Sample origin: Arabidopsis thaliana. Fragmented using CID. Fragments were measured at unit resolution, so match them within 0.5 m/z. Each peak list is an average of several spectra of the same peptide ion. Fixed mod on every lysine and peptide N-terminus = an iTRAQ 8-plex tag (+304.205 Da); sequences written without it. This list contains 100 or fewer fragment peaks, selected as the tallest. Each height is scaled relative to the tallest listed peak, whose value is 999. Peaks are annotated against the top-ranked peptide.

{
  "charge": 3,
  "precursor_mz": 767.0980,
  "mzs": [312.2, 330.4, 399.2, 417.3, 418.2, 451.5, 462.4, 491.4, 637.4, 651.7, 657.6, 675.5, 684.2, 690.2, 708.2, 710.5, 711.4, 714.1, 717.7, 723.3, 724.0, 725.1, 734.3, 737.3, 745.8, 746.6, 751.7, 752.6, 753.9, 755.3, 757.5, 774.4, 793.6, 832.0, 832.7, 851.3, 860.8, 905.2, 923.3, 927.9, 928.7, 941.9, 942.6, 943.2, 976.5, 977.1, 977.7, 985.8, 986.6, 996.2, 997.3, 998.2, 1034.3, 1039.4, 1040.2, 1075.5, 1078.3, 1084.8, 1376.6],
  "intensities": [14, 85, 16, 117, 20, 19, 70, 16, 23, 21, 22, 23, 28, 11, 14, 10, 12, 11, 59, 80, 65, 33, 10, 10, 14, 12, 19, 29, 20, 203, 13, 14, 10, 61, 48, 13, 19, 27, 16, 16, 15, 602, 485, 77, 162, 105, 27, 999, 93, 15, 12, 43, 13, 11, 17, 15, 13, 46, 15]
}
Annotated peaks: 330.4 = y3 +PTL, 417.3 = y4 +S, 637.4 = y6 +GY, 752.6 = y7 +D, 905.2 = y14++, 462.4 = b2++ +WK, 675.5 = b6++, 832.0 = b9++ +VVD, 941.9 = b11++ +GY, 985.8 = b12++ +S, 1084.8 = b14++ +PT, 976.5 = b12-H2O++, 418.2 = y4 isotope
Putative peptide: WKPLTDVVDGYSPTL (prob. 99%)
Modifications: only the fixed ones
Chemical formula: C93[13C]14H167N23[15N]2O30
Theoretical neutral mass: 2298.2721 Da
Bonds covered: 8 of 14
Organism: Arabidopsis thaliana
Order not fixed by the main ion series: P3-D6, G10-Y11, P13-T14